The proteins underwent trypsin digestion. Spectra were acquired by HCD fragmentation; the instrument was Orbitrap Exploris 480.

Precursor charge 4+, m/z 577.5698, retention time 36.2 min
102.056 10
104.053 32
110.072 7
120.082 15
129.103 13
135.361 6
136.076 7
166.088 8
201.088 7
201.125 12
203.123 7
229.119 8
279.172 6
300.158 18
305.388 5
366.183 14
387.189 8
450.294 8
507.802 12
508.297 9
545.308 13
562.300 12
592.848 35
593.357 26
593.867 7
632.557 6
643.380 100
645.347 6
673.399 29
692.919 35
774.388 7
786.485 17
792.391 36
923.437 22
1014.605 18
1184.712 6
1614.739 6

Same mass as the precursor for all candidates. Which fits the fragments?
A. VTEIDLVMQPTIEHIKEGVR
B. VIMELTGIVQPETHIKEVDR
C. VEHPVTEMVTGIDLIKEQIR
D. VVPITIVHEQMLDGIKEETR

Option C.

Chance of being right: 0.99
Peaks accounted for: 643.380 (y11++) | 792.391 (b7) | 692.919 (y12++) | 592.848 (y10++) | 104.053 (M immonium) | 673.399 (y5) | 923.437 (b8) | 1014.605 (y8) | 786.485 (y6) | 366.183 (b3) | 545.308 (y4) | 507.802 (y8++) | 562.300 (b5) | 201.125 (a2) | 102.056 (E immonium) | 387.189 (int(TGID)) | 229.119 (b2) | 450.294 (y7++) | 774.388 (b7-H2O) | 110.072 (H immonium) | 645.347 (b6-H2O) | 1184.712 (y10)